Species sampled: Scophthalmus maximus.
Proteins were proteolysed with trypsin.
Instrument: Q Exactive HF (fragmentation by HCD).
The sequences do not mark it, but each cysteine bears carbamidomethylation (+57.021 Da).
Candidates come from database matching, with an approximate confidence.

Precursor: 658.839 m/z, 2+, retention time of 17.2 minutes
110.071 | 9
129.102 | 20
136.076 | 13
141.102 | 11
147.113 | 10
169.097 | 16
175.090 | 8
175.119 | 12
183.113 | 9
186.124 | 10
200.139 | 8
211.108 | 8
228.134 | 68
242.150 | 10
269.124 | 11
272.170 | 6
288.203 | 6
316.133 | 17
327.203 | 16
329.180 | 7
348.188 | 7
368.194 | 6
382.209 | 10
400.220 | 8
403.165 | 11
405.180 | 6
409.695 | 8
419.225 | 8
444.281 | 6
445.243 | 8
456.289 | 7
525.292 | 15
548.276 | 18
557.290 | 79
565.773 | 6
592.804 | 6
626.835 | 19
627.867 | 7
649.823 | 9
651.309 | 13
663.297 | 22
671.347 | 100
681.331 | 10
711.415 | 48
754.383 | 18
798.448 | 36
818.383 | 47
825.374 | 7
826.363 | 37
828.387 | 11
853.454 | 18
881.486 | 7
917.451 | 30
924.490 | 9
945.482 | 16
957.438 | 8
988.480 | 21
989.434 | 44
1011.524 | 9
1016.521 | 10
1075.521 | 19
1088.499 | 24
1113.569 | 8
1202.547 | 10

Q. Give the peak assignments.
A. 671.347 y7+ | 818.383 y8+ | 917.451 y9+ | 988.480 y10+ | 1075.521 y11+ | 626.835 precursor-CH4SO++ | 853.454 y9-CH4SO+ | 754.383 y8-CH4SO+ | 175.119 y1+ | 403.165 internal M[Oxidation]PSA | 382.209 b5-H2O+ | 242.150 b3+ | 649.823 precursor-H2O++ | 1011.524 y11-CH4SO+ | 924.490 y10-CH4SO+ | 409.695 y8++ | 400.220 b5+ | 329.180 b4+ | 272.170 y2+ | 405.180 internal SAVM[Oxidation]

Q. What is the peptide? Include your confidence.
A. GALSAVM[Oxidation]PSAGSPR 90%
Likely co-fragmented peptide: INVYYNEASGGK [z=2] - 147.113 y1+ | 228.134 b2+ | 327.203 b3+ | 348.188 y4+ | 419.225 y5+ | 825.374 y8+